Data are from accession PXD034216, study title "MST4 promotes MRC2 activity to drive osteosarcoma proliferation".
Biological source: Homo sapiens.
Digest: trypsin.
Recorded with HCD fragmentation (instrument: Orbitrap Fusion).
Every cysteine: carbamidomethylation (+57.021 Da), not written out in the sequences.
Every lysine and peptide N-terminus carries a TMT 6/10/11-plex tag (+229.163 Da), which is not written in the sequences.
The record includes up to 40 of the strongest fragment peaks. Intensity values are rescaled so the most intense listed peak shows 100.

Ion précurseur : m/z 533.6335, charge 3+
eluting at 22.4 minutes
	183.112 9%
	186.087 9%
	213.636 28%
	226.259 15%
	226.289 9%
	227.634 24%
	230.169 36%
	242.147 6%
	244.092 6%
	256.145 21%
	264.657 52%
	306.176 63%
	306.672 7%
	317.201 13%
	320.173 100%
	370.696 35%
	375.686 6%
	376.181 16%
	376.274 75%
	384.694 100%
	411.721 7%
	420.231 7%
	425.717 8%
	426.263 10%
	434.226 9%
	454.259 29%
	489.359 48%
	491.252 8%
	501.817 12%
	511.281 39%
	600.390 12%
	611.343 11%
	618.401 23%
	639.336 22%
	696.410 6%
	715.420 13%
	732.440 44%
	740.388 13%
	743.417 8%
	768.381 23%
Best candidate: SHGQEVNELK, probability 99%
Modifications: only the fixed ones
Calculated mass: 1597.8830 Da
Error: -2.7 ppm
Backbone bonds with an ion: 9 of 9
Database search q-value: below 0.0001
Protein match: Protein Spindly (SPDL1, Q96EA4)
Location: 101-110
Taxon: Homo sapiens
Measured neutral mass: 1597.879 Da
Order taken from the database: none
Explained peaks: b5(2+) (384.694), b4(2+) (320.173), y1 (376.274), y2 (489.359), y4 (732.440), b3 (511.281), cleaved tag (230.169), b2 (454.259), b2(2+) (227.634), y3 (618.401), b5 (768.381), b4 (639.336), b3(2+) (256.145), b5-NH3(2+) (376.181), b1 (317.201), a5 (740.388), y4-NH3 (715.420), y3-H2O (600.390), a4 (611.343), a2 (426.263), b6(2+) (434.226), int. GQ (186.087), b6-NH3(2+) (425.717), b7(2+) (491.252), b5-H2O(2+) (375.686), int. NE (244.092)